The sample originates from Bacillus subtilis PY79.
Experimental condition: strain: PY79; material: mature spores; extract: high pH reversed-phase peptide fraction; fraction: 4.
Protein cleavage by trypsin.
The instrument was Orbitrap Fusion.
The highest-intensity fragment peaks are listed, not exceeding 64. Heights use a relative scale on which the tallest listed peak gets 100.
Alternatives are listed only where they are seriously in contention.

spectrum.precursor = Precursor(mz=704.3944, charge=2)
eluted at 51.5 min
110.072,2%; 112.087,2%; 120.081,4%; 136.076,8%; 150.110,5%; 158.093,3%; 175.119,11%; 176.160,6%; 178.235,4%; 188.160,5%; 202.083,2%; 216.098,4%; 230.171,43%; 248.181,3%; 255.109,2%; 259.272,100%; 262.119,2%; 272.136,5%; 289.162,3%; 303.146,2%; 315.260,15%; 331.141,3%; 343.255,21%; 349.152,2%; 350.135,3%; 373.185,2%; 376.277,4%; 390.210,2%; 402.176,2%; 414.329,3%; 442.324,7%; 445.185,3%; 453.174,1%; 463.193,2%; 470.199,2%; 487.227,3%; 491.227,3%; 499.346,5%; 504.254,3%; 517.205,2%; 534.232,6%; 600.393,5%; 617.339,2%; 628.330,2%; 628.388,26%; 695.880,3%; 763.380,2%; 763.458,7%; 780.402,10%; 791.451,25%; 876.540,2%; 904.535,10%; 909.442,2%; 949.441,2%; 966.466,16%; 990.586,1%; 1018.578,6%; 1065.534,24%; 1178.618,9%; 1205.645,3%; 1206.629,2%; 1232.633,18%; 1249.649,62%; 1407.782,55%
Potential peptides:
#1 [+229.1629]-LVGEYLNTNR (confidence 0.99)
PTMs: a TMT 6/10/11-plex tag on the N-terminus | Calculated mass: 1406.7721 Da | Mass error: +1.5 ppm | Intensity explained: 56% | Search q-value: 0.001 | Protein: Enoyl-[acyl-carrier-protein] reductase [NADH] FabI (fabI, P54616) | Precursor neutral mass: 1406.774 Da | Cleavage: one end was not made by the enzyme | Stretches of unproven order: none
What each peak is: p 1407.782, cleaved tag 230.171, b(4) 628.388, b(5) 791.451, y(9) 1065.534, b(1) 343.255, y(8) 966.466, a(1) 315.260, y(1) 175.119, b(6) 904.535, y(6) 780.402, immonium Y 136.076, a(5) 763.458, b(2) 442.324, b(7) 1018.578, b(3) 499.346, a(4) 600.393, y(2)-NH3 272.136, y(4)-NH3 487.227, y(1)-NH3 158.093, p-NH3++ 695.880, int GEY 350.135, y(4) 504.254, y(2) 289.162, a(2) 414.329, y(7) 909.442, y(3) 390.210, y(8)-NH3 949.441, y(5) 617.339, y(3)-NH3 373.185, y(6)-NH3 763.380, immonium R-NH3 112.087, a(6) 876.540, a(7) 990.586